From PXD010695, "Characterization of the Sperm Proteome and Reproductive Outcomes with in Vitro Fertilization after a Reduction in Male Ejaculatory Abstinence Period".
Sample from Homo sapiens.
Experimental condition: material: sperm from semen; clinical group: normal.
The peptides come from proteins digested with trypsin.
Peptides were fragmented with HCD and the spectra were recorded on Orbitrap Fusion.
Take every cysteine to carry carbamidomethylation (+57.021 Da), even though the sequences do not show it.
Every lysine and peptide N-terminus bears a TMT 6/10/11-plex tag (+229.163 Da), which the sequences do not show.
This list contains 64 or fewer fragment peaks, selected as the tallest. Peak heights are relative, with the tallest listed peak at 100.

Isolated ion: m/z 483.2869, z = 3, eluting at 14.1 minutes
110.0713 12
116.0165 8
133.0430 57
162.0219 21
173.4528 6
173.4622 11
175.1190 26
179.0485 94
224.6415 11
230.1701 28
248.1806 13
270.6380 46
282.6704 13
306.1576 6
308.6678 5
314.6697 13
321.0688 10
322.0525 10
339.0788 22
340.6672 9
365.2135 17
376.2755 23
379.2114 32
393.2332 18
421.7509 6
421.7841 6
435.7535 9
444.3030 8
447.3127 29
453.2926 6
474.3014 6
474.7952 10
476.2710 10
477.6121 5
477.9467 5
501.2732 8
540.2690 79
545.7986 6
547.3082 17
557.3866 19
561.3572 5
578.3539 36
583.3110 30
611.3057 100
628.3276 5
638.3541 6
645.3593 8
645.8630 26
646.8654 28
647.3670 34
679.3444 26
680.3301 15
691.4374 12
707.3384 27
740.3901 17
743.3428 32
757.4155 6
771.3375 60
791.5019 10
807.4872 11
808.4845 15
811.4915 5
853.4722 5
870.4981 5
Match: RQNEIMAK
Reliability: very likely, 90%
Other candidates: n/a
PTMs: only the fixed ones; Chemical formula: C56[13C]8H112N16[15N]2O17S; Backbone bonds with an ion: 4 of 7; Source protein: Sperm flagellar protein 2 (SPEF2, Q9C093); Organism: Homo sapiens; Precursor neutral mass: 1446.839 Da; Order not shown by the fragments: R1-E4
Peak annotations: cleaved tag (230.1701) | y1 (376.2755) | b4^2 (379.2114) | b5^2 (435.7535) | y2 (447.3127) | parent-17^3 (477.6121) | parent-17^3+i (477.9467) | b6^2 (501.2732) | y3 (578.3539) | y4 (691.4374) | b4-17 (740.3901) | b4 (757.4155) | b5-17 (853.4722) | b5 (870.4981)